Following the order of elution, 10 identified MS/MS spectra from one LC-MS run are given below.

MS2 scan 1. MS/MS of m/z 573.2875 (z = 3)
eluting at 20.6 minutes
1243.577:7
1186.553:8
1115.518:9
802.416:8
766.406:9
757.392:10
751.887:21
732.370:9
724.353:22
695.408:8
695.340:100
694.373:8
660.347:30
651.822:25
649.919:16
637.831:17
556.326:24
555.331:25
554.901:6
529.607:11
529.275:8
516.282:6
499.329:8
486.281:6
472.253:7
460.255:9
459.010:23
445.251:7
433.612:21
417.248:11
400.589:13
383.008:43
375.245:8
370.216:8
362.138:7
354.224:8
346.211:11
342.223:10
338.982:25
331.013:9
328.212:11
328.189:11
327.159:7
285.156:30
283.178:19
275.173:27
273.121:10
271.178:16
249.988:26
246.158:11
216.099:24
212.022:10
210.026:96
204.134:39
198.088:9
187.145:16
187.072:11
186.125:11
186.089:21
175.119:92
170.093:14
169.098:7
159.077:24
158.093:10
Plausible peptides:
- GGTLSGDAAAGKDAGDKAR (prob. 0.90)
Ion assignments:
  175.119 y_1
  246.158 y_2
  732.370 y_7
  651.822 y_14++
  695.340 y_15++
  751.887 y_16++
  802.416 y_17++
  216.099 b_3
  158.093 y_1-NH3
  472.253 y_4-NH3
  529.275 y_5-NH3
  198.088 b_3-H2O

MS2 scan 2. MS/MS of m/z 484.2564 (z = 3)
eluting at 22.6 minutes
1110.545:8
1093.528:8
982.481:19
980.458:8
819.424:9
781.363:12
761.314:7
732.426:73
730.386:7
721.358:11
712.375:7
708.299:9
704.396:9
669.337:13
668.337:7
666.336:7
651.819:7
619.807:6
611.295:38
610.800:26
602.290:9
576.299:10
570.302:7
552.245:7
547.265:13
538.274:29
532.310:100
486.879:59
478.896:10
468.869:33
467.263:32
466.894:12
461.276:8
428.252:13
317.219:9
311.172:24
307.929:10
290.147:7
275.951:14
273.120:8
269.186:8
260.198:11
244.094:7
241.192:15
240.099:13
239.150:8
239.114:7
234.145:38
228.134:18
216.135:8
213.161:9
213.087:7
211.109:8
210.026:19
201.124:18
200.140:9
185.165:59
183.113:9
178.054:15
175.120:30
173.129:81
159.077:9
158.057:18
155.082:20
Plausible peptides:
- IVQQYDKDGAVSK (prob. 0.99)
Ion assignments:
  234.145 y_2
  461.276 y_5
  576.299 y_6
  704.396 y_7
  819.424 y_8
  982.481 y_9
  1110.545 y_10
  619.807 y_11++
  669.337 y_12++
  213.161 b_2
  216.135 y_2-H2O
  1093.528 y_10-NH3
  547.265 y_10-NH3++
  610.800 y_11-H2O++
  611.295 y_11-NH3++
  185.165 a_2
  228.134 GAV internal
  244.094 DGA internal

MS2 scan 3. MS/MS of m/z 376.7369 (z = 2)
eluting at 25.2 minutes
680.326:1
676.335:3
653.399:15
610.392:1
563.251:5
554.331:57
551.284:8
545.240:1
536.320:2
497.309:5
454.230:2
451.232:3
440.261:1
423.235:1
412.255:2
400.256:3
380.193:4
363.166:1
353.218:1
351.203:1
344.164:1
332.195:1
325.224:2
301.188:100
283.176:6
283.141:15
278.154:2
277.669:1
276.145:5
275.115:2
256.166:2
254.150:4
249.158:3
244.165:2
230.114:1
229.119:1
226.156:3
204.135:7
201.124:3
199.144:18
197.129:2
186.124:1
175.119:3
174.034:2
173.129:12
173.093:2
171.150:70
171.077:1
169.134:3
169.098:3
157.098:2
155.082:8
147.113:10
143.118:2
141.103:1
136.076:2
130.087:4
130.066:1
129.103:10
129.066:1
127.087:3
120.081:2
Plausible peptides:
- AAVVPAPK (prob. 0.90)
Ion assignments:
  147.113 y_1
  244.165 y_2
  412.255 y_4
  256.166 y_5++
  610.392 y_6
  129.103 y_1-H2O
  130.087 y_1-NH3
  226.156 y_2-H2O

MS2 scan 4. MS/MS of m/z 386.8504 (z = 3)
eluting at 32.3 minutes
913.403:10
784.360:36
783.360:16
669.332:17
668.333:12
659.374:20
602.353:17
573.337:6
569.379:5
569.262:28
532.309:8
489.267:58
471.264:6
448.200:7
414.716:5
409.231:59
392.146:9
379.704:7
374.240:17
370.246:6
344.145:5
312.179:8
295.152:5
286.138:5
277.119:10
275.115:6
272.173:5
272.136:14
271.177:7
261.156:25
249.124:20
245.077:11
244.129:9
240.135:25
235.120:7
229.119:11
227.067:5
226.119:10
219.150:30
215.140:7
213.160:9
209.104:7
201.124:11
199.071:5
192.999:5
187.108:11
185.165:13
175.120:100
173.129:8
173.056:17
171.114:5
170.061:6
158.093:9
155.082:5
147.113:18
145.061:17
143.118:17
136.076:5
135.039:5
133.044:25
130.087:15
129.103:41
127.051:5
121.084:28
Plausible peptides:
- VFEDVC(+57.02)PHR (prob. 0.99)
Ion assignments:
  175.120 y_1
  312.179 y_2
  409.231 y_3
  569.262 y_4
  668.333 y_5
  783.360 y_6
  158.093 y_1-NH3
  295.152 y_2-NH3
  219.150 a_2
  344.145 EDV internal
  392.146 FED internal
  133.044 immonium C(cam)

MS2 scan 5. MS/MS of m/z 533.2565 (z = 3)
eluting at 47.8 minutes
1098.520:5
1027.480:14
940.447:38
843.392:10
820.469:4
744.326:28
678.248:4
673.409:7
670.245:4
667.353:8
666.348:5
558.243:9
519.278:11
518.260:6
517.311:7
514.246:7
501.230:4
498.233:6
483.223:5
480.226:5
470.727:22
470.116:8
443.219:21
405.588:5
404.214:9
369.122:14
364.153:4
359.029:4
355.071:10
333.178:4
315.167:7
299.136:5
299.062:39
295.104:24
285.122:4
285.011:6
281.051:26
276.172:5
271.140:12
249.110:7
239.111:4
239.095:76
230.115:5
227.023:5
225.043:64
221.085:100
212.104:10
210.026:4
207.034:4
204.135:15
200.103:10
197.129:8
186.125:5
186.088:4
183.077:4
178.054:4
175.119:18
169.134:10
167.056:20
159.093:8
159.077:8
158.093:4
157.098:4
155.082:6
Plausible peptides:
- AAQAGTASPVWDHMR (prob. 0.99)
Ion assignments:
  175.119 y_1
  443.219 y_3
  558.243 y_4
  744.326 y_5
  843.392 y_6
  940.447 y_7
  470.727 y_7++
  1027.480 y_8
  514.246 y_8++
  1098.520 y_9
  271.140 b_3
  158.093 y_1-NH3
  364.153 y_5-NH3++
  483.223 b_6-NH3
  212.104 AGT-H2O internal
  230.115 AGT internal
  498.233 PVWD internal
  159.093 immonium W

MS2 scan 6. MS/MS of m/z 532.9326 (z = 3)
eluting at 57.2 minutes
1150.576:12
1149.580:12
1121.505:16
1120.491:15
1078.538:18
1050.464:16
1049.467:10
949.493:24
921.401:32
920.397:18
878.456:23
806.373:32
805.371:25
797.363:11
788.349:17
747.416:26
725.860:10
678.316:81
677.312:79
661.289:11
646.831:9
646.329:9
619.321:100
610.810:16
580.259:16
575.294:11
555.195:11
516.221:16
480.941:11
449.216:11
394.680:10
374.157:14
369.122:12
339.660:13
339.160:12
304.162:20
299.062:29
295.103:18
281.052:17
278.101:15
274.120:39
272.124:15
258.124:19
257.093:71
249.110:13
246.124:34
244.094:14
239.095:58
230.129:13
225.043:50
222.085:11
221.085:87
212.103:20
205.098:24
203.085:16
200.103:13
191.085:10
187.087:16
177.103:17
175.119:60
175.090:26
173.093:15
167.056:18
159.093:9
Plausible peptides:
- FGTAAAEAMKPAFER (prob. 0.99)
Ion assignments:
  175.119 y_1
  304.162 y_2
  619.321 y_5
  747.416 y_6
  878.456 y_7
  949.493 y_8
  1078.538 y_9
  1149.580 y_10
  575.294 y_10++
  610.810 y_11++
  646.329 y_12++
  205.098 b_2
  187.087 b_2-H2O
  177.103 a_2
  272.124 AAE internal
  646.831 y_12++ isotope
  1150.576 y_10 isotope

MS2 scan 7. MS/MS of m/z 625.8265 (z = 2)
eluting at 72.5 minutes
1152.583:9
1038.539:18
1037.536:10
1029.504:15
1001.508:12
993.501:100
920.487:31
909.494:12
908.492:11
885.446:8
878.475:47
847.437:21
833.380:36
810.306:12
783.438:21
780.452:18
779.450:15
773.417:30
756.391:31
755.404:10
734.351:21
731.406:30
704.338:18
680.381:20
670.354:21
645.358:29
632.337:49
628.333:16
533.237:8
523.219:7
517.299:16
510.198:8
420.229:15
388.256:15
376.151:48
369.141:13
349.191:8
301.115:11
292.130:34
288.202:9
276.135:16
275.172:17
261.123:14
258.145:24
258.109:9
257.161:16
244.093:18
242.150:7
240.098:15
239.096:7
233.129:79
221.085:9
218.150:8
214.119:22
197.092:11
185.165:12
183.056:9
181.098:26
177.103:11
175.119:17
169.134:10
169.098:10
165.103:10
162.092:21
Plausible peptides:
- VNEEVFIAMAK (prob. 0.90)
Ion assignments:
  218.150 y_2
  349.191 y_3
  420.229 y_4
  680.381 y_6
  779.450 y_7
  908.492 y_8
  1037.536 y_9
  214.119 b_2
  197.092 b_2-NH3
  909.494 y_8 isotope
Further peaks fit a co-eluting peptide: GIDRFDEPVLSM(+15.99)RPLD (3+, m/z 625.98): b_6 704.338, y_6 734.351, b_7 833.380, y_7 847.437, b_9 1029.504

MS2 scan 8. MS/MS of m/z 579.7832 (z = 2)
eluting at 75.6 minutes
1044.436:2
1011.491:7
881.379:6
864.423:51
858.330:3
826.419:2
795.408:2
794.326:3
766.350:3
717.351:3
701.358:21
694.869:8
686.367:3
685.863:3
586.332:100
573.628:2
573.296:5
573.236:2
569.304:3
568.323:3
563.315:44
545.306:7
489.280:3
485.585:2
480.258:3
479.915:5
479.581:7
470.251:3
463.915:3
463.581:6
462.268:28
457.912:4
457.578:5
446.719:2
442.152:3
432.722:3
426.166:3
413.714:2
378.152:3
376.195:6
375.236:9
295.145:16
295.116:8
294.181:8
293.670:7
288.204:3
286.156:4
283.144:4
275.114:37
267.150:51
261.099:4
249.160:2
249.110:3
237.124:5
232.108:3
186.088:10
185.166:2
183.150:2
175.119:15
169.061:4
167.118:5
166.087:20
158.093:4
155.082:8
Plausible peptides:
- FFYDPLGSGR (prob. 0.99)
Ion assignments:
  175.119 y_1
  376.195 y_4
  489.280 y_5
  586.332 y_6
  293.670 y_6++
  701.358 y_7
  864.423 y_8
  1011.491 y_9
  295.145 b_2
  573.236 b_4
  158.093 y_1-NH3
  568.323 y_6-H2O
  569.304 y_6-NH3
  267.150 a_2
  426.166 FYD internal

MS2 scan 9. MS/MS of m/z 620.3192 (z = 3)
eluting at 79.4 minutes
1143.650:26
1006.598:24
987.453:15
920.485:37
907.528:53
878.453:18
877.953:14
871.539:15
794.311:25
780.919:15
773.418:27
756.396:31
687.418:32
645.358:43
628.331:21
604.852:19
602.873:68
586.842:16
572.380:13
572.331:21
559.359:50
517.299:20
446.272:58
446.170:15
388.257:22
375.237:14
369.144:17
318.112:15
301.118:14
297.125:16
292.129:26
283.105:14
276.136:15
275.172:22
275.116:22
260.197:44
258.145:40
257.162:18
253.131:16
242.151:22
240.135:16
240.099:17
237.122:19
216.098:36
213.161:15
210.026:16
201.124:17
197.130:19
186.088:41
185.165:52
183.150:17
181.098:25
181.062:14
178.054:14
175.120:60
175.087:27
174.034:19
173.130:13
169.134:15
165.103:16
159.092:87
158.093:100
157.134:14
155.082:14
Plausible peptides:
- NANGMEVHVSTFGAAILK (prob. 0.90)
Ion assignments:
  260.197 y_2
  572.380 y_6
  907.528 y_9
  1006.598 y_10
  1143.650 y_11
  572.331 y_11++
  186.088 b_2
  283.105 b_3-NH3
  158.093 a_2

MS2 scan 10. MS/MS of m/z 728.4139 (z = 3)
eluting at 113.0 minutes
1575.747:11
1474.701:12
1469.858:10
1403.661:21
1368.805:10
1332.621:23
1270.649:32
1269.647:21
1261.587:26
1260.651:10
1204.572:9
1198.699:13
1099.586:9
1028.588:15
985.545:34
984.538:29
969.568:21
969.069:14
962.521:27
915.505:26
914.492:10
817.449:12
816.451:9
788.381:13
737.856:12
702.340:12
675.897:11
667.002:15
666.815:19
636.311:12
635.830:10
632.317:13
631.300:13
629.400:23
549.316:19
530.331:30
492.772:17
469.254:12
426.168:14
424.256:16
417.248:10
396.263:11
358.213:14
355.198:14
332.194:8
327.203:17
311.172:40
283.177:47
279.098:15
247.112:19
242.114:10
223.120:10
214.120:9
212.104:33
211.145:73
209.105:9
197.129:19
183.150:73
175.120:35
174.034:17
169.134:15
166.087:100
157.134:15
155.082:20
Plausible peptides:
- VM(+15.99)PSGILTGLGLLGLLYHANK (prob. 0.90)
Ion assignments:
  332.194 y_3
  469.254 y_4
  632.317 y_5
  915.505 y_8
  1028.588 y_9
  1198.699 y_11
  1368.805 y_13
  1469.858 y_14
  969.069 y_19++
  247.112 b_2
  985.545 b_10
  969.568 y_19++ isotope

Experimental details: The sample originates from Chlamydomonas reinhardtii. Proteolytic enzyme: trypsin. The spectra were recorded on Orbitrap Exploris 480.